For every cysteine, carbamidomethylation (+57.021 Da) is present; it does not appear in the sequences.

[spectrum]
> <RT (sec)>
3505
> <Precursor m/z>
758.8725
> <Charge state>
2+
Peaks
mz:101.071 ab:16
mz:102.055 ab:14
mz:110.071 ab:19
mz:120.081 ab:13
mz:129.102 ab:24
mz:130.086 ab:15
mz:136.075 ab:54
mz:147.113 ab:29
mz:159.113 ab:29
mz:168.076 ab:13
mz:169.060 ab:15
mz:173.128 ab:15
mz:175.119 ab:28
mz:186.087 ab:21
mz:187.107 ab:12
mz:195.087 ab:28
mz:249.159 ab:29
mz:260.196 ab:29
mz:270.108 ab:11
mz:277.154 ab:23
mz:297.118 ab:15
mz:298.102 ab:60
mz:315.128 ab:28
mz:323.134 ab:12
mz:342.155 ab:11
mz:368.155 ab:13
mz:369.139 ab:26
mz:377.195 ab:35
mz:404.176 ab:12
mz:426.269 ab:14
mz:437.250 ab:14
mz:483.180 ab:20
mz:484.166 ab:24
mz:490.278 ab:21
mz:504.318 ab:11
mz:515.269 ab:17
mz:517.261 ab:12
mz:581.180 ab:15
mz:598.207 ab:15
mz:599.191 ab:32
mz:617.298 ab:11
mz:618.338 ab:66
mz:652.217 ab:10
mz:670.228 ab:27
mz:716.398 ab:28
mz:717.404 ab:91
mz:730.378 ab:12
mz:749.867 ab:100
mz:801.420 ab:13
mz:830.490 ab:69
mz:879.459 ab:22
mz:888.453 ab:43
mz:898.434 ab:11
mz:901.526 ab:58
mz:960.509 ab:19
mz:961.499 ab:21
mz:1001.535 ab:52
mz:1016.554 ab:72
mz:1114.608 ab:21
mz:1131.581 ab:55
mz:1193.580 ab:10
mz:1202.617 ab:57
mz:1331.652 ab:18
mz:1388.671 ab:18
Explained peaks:
749.867: precursor-H2O++
717.404: y6
1016.554: y9
830.490: y7
618.338: y5
298.102: b3-NH3
901.526: y8
1202.617: y11
1131.581: y10
377.195: y3
599.191: b6-NH3
175.119: y1
315.128: b3
670.228: b7-NH3
369.139: b4-NH3
484.166: b5-NH3
490.278: y4
186.087: b2
483.180: b5-H2O
1388.671: y13
1331.652: y12
101.071: a1
297.118: b3-H2O
169.060: b2-NH3
598.207: b6-H2O
102.055: immonium E
168.076: b2-H2O
368.155: b4-H2O
1193.580: b12-H2O
Candidate sequences:
1. QGEADDALVQIAMR, secure, 99%
Modified residues: none
Theoretical neutral mass: 1515.7351 Da
Precursor error: -3.1 ppm
Bond coverage: 12 of 13
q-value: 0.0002

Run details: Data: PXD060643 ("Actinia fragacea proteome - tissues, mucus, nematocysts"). The sample was sourced from Actinia fragacea. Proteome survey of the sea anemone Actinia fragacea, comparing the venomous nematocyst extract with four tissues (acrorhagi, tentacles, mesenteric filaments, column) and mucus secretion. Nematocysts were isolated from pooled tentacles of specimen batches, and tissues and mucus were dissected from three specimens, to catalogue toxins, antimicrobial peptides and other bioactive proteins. Sample conditions: material: nematocysts; extract: SDT buffer protein extract, trypsin digest. The digesting enzyme was trypsin. These spectra were measured on Q Exactive HF.